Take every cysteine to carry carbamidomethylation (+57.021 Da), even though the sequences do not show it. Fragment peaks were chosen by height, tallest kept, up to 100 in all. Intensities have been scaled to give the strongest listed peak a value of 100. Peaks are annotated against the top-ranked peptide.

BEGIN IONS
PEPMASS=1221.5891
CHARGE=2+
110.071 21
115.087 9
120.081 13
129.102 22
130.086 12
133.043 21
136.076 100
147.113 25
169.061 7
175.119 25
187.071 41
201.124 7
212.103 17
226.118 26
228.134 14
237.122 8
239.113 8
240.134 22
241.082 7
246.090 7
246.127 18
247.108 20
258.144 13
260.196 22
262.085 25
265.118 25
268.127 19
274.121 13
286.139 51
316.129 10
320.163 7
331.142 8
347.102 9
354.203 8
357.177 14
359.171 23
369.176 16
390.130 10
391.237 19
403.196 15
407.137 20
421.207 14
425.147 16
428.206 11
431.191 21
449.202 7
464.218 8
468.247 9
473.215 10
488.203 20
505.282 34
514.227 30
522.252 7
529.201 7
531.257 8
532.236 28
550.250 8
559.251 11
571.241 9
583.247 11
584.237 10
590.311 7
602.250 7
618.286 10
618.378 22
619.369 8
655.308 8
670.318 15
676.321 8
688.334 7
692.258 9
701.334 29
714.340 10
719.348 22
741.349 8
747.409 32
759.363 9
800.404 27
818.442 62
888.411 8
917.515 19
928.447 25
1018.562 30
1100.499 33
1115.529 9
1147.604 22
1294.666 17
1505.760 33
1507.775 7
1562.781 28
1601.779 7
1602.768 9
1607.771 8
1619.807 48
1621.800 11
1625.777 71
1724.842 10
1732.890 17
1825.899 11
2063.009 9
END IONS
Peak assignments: 147.113 (y1) | 260.196 (y2) | 391.237 (y3) | 505.282 (y4) | 747.409 (y6) | 818.442 (y7) | 917.515 (y8) | 1018.562 (y9) | 1147.604 (y10) | 1294.666 (y11) | 1505.760 (y13) | 1562.781 (y14) | 1619.807 (y15) | 1732.890 (y16) | 187.071 (b2) | 286.139 (b3) | 449.202 (b4) | 550.250 (b5) | 129.102 (y1-H2O) | 130.086 (y1-NH3) | 1602.768 (y15-NH3) | 169.061 (b2-H2O) | 268.127 (b3-H2O) | 431.191 (b4-H2O) | 532.236 (b5-H2O) | 258.144 (a3) | 421.207 (a4) | 522.252 (a5) | 201.124 (TV internal) | 212.103 (PN internal) | 228.134 (LN internal) | 237.122 (YT-CO internal) | 246.090 (NM internal) | 246.127 (CL-CO internal) | 247.108 (YT-H2O internal) | 262.085 (TC internal) | 265.118 (YT internal) | 274.121 (CL internal) | 320.163 (GVY internal) | 331.142 (CLG internal) | 357.177 (ELN internal) | 359.171 (PNF internal) | 407.137 (YTC-H2O internal) | 425.147 (YTC internal) | 688.334 (PNFETV internal) | 120.081 (immonium F) | 133.043 (immonium C(cam)) | 136.076 (immonium Y)
Peptide: EGVYTCLGGPNFETVAELNMLK
Reliability: very strong
Modified residues: only the fixed ones
Molecular formula: C107H168N26O35S2
Mass error: +1.2 ppm
Bond coverage: 18 of 21
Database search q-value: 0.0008
Neutral mass: 2441.164 Da

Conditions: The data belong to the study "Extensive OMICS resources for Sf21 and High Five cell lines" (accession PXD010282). The study's record names Spodoptera frugiperda and Trichoplusia ni. Sample conditions: strain: Sf21; material: cells; extract: tryptic peptides, high pH reversed-phase prefractionated; method: MaxQuant Andromeda peak list, HCD FTMS. Proteolysis: trypsin. Fragments with a clear isotope pattern were recalculated as singly charged ions.